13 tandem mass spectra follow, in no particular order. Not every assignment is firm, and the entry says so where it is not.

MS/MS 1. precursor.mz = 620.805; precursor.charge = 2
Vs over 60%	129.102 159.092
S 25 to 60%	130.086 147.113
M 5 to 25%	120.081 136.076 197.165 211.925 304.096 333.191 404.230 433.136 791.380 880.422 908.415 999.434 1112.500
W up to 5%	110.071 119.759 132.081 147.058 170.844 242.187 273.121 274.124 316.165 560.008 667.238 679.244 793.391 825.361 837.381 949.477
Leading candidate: KLC[+71.0371]EEYAWK 90%
Protein match: Isoleucine--tRNA ligase (ileS, Q45477)
Measured neutral mass: 1239.595 Da
Peak identities: 129.10: y1-H2O; 130.09: y1-NH3; 136.08: Y immonium; 147.11: y1; 159.09: W immonium; 242.19: b2; 304.10: internal-C[+71.0371]E; 316.17: y2-NH3; 333.19: y2; 404.23: y3; 433.14: internal-C[+71.0371]EE; 837.38: b6; 880.42: a7; 908.42: b7; 999.43: y7; 1112.50: y8

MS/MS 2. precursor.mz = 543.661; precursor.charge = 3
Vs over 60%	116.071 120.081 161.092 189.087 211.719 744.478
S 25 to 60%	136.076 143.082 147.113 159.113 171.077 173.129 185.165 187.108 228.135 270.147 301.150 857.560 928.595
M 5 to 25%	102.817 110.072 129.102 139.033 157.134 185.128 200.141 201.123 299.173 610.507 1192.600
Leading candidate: STVSVNLAISLARLGK 90%
Protein match: Iron-sulfur cluster carrier protein (salA, P50863)
Measured neutral mass: 1627.961 Da
Order not shown by the fragments: S1-T2, V3-L7, S10-R13, L14-G15
Peak identities: 129.10: y1-H2O; 147.11: y1; 157.13: internal-LA-CO; 159.11: y3++; 161.09: a2; 171.08: b2-H2O; 173.13: internal-TV-CO; 185.13: internal-LA; 187.11: y2-NH3; 189.09: b2; 200.14: internal-NL-CO; 201.12: internal-TV; 228.14: internal-NL; 270.15: b3-H2O; 299.17: internal-NLA; 301.15: internal-SVN; 744.48: y7; 857.56: y8; 928.60: y9

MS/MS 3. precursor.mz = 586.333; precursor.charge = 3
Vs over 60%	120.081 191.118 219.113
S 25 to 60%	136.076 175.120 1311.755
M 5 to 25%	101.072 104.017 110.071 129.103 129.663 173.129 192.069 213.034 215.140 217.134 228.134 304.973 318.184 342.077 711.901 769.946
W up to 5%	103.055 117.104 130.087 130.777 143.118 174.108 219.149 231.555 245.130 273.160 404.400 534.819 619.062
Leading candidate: AFVQPFELNRAPLVR 90%
Protein match: Surfactin synthase subunit 2 (srfAB, Q04747)
Measured neutral mass: 1755.977 Da
Order not shown by the fragments: A1-F2, P5-V14
Peak identities: 101.07: Q immonium; 120.08: F immonium; 175.12: y1; 191.12: a2; 217.13: internal-PF-CO; 219.11: b2; 228.13: internal-VQ; 245.13: internal-PF; 318.18: b3; 711.90: y12-NH3++; 769.95: y13++; 1311.76: y11

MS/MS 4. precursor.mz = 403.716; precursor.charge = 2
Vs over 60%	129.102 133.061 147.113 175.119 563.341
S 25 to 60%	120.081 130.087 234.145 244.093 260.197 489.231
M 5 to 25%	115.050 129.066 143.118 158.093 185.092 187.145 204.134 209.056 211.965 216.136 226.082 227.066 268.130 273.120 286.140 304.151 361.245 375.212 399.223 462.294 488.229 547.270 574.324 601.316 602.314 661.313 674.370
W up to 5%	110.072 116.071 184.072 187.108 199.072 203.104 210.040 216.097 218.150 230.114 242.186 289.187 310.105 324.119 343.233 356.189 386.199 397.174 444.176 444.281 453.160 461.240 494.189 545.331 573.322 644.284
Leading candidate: DQTTTIK 98%
Protein match: Large ribosomal subunit assembly factor BipA (bipA, O07631)
Measured neutral mass: 805.417 Da
Order not shown by the fragments: D1-Q2
Peak identities: 129.10: y1-H2O; 130.09: y1-NH3; 147.11: y1; 216.10: a2; 226.08: b2-H2O; 227.07: b2-NH3; 242.19: y2-H2O; 244.09: b2; 260.20: y2; 286.14: internal-TTT-H2O; 304.15: internal-TTT; 343.23: y3-H2O; 361.25: y3; 444.28: y4-H2O; 462.29: y4; 545.33: y5-H2O; 563.34: y5; 674.37: y6-NH3

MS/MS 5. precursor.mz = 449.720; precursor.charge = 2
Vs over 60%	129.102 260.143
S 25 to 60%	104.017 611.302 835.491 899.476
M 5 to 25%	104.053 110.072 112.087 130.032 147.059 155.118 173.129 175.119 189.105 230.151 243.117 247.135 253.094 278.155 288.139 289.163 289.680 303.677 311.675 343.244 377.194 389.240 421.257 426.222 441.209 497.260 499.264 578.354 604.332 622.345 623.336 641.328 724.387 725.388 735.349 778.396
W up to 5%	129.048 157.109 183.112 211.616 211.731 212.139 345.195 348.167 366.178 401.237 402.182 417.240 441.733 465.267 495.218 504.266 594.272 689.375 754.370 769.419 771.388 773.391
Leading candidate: C[+71.0371]LNAHNR 90%
Protein match: Queuine tRNA-ribosyltransferase (tgt, O32053)
Measured neutral mass: 897.425 Da
Peak identities: 110.07: H immonium; 112.09: R-NH3 immonium; 147.06: a1; 157.11: y1-H2O; 175.12: y1; 260.14: a2; 288.14: b2; 289.16: y2; 402.18: b3; 426.22: y3; 441.21: precursor-NH3++; 497.26: y4; 594.27: y5-NH3; 611.30: y5; 724.39: y6

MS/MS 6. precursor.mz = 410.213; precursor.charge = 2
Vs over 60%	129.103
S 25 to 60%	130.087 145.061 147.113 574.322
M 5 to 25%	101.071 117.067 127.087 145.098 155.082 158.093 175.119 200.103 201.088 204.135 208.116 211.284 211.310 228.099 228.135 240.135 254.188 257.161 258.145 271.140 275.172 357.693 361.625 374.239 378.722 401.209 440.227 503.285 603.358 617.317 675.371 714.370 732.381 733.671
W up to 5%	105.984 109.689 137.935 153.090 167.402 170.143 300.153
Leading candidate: SGTAEVQK 99%
Protein match: Uncharacterized protein YtmB (ytmB, O34365)
Measured neutral mass: 818.411 Da
Order not shown by the fragments: S1-G2
Peak identities: 101.07: Q immonium; 117.07: a2; 129.10: y1-H2O; 130.09: y1-NH3; 145.06: b2; 147.11: y1; 201.09: internal-AE; 228.10: b3-H2O; 228.14: internal-VQ; 257.16: y2-H2O; 258.15: y2-NH3; 275.17: y2; 357.69: y7-H2O++; 374.24: y3; 401.21: precursor-H2O++; 503.29: y4; 574.32: y5; 675.37: y6

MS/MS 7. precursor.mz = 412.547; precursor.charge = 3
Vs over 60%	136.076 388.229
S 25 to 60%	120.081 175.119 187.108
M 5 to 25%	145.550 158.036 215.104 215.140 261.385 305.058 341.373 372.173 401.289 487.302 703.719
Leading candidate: DVIEEYVNVR 90%
Protein match: tRNA modification GTPase MnmE (mnmE, P25811)
Measured neutral mass: 1234.619 Da
Order not shown by the fragments: D1-V2, I3-Y6, N8-V9
Peak identities: 136.08: Y immonium; 175.12: y1; 187.11: a2; 215.10: b2; 372.17: internal-IEE; 388.23: y3; 487.30: y4

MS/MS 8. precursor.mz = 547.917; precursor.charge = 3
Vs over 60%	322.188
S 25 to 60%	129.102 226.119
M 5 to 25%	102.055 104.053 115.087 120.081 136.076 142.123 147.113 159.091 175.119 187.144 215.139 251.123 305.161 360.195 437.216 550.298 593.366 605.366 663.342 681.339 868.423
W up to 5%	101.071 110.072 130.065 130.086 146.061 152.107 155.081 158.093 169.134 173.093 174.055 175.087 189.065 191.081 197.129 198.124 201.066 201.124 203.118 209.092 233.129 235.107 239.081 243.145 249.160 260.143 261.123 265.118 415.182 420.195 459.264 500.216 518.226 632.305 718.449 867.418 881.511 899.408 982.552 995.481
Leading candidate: MKEEPQW[Oxidation]M[Oxidation]LDFR 95%
Protein match: Iron-sulfur cluster assembly protein SufB (sufB, O32162)
Measured neutral mass: 1640.729 Da
Order not shown by the fragments: M1-K2, P5-Q6, W7-M8
Peak identities: 101.07: Q immonium; 102.06: E immonium; 104.05: M immonium; 120.08: F immonium; 158.09: y1-NH3; 159.09: W immonium; 175.12: y1; 198.12: internal-PQ-CO; 226.12: internal-PQ; 260.14: b2; 305.16: y2-NH3; 322.19: y2; 437.22: y3; 500.22: b4-H2O; 518.23: b4; 550.30: y4; 899.41: y6

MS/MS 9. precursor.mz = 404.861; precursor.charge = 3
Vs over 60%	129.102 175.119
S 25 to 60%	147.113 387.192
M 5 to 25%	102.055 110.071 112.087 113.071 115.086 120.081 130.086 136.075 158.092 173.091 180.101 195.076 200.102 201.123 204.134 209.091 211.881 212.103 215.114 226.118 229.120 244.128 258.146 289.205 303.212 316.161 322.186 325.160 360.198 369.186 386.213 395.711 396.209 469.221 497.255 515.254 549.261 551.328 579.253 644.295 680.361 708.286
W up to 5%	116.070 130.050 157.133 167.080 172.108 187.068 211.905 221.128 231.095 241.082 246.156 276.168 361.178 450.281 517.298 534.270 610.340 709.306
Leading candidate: KDKNEEM[Oxidation]FR 99%
Protein match: Leucine dehydrogenase (yqiT, P54531)
Measured neutral mass: 1211.561 Da
Order not shown by the fragments: K1-D2, K3-E6
Peak identities: 102.06: E immonium; 112.09: R-NH3 immonium; 120.08: F immonium; 158.09: y1-NH3; 175.12: y1; 226.12: b2-H2O; 244.13: b2; 322.19: y2; 469.22: y3; 534.27: y4-CH4SO; 709.31: y5-H2O

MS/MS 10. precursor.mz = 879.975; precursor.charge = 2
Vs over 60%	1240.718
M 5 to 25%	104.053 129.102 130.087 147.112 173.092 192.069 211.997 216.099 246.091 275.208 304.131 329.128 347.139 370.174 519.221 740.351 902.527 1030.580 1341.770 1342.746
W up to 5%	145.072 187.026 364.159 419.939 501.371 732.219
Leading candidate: TAMNTPIQGSAADIIKK 99%
Protein match: DNA polymerase I (polA, O34996)
Measured neutral mass: 1757.935 Da
Order not shown by the fragments: T1-A2, P6-I7, G9-D13
Peak identities: 104.05: M immonium; 129.10: y1-H2O; 130.09: y1-NH3; 147.11: y1; 173.09: b2; 216.10: internal-NT; 246.09: internal-MN; 275.21: y2; 304.13: b3; 329.13: internal-MNT-H2O; 347.14: internal-MNT; 501.37: y4; 519.22: b5; 902.53: y9; 1030.58: y10; 1240.72: y12; 1341.77: y13

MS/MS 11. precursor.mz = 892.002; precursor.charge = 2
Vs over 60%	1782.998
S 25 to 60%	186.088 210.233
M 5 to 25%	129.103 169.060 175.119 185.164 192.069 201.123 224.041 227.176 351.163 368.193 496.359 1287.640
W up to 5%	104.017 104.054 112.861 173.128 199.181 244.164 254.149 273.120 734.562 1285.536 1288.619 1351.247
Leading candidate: LIIRPGQDAVFLNNGR 60%
Measured neutral mass: 1781.989 Da
Peak identities: 175.12: y1; 199.18: a2; 227.18: b2; 496.36: b4; 1287.64: y12; 1783.00: precursor

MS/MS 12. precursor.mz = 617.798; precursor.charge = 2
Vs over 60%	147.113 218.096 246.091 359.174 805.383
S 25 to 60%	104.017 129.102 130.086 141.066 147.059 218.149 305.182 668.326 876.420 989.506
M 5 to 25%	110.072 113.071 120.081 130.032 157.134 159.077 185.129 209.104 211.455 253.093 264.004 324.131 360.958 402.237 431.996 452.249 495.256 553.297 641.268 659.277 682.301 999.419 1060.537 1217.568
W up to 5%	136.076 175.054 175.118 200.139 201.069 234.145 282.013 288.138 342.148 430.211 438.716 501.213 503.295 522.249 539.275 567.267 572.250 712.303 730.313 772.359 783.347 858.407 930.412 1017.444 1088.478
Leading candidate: C[+71.0371]ALAHDTFSAK 90%
Protein match: Putative sugar phosphate isomerase YwlF (ywlF, P39156)
Measured neutral mass: 1233.581 Da
Peak identities: 110.07: H immonium; 120.08: F immonium; 129.10: y1-H2O; 130.09: y1-NH3; 141.07: internal-SA-H2O; 147.06: a1; 147.11: y1; 157.13: internal-AL-CO; 159.08: internal-SA; 185.13: internal-AL; 200.14: y2-H2O; 209.10: internal-AH; 218.10: a2; 218.15: y2; 246.09: b2; 253.09: internal-HD; 305.18: y3; 324.13: internal-AHD; 359.17: b3; 430.21: b4; 438.72: y8++; 452.25: y4; 495.26: y9++; 539.28: a5; 553.30: y5; 567.27: b5; 668.33: y6; 682.30: b6; 783.35: b7; 805.38: y7; 858.41: y8-H2O; 876.42: y8; 930.41: b8; 989.51: y9; 1017.44: b9; 1060.54: y10; 1088.48: b10

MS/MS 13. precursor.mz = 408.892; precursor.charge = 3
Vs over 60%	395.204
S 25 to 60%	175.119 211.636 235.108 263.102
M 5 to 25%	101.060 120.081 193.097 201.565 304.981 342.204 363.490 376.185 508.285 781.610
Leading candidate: DFLIDLIGYR 99%
Protein match: 2-oxoglutarate dehydrogenase E1 component (odhA, P23129)
Measured neutral mass: 1223.654 Da
Order not shown by the fragments: D1-F2, I4-L6, G8-Y9
Peak identities: 120.08: F immonium; 175.12: y1; 235.11: a2; 263.10: b2; 342.20: internal-LID; 376.19: b3; 395.20: y3; 508.29: y4

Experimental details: Taxonomy: Bacillus subtilis subsp. subtilis str. 168. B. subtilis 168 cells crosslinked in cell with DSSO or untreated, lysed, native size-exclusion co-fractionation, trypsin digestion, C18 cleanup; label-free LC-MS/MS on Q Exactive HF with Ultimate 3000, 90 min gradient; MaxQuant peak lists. Proteolytic enzyme: trypsin.